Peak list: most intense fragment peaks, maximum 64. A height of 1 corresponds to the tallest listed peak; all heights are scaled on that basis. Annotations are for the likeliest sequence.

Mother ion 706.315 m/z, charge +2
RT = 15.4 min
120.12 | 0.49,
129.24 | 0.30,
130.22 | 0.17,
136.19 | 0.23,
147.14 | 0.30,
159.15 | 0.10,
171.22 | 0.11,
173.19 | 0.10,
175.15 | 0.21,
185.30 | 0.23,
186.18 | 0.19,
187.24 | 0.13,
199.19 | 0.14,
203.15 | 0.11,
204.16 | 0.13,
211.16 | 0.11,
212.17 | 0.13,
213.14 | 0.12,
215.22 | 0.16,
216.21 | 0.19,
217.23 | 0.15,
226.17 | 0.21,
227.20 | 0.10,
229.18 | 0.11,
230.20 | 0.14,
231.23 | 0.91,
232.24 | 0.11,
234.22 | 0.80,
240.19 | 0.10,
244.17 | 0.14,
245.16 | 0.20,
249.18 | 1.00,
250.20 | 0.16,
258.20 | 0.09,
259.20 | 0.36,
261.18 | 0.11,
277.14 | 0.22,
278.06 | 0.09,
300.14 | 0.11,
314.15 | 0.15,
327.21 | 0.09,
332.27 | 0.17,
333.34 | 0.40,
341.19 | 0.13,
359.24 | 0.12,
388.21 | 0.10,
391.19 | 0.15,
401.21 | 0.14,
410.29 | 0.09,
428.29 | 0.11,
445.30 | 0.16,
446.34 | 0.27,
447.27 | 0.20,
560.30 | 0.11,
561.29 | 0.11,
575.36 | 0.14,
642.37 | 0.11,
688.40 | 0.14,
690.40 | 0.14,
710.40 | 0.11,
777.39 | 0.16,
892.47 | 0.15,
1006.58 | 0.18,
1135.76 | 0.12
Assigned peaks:
* 120.12 = F immonium
* 129.24 = y1-H2O
* 147.14 = y1
* 216.21 = y2-H2O
* 234.22 = y2
* 249.18 = a2
* 259.20 = b2-H2O
* 277.14 = b2
* 333.34 = y3
* 388.21 = b3-H2O
* 428.29 = y4-H2O
* 446.34 = y4
* 575.36 = y5
* 690.40 = y6
* 777.39 = y7
* 892.47 = y8
* 1006.58 = y9
Top hit: EFENDSDELVSK [confident]
Chemical formula: C59H90N14O26
Intensity explained: 43%
Bonds covered: 10 of 11
Protein match: Exosome RNA helicase MTR4 (LOC551637, A0A7M7GCN8)
Species: Apis mellifera
Neutral mass: 1410.615 Da
Residues the ladder does not order: E1-F2

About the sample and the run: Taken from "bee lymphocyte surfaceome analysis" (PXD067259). Material from Apis mellifera was analysed. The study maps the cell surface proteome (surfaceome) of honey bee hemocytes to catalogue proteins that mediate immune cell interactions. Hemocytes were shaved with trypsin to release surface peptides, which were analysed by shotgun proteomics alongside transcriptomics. The digest was prepared with trypsin. MS instrument: Orbitrap Exploris 240 | fragmentation: HCD. Fragment tolerance: 0.5 m/z.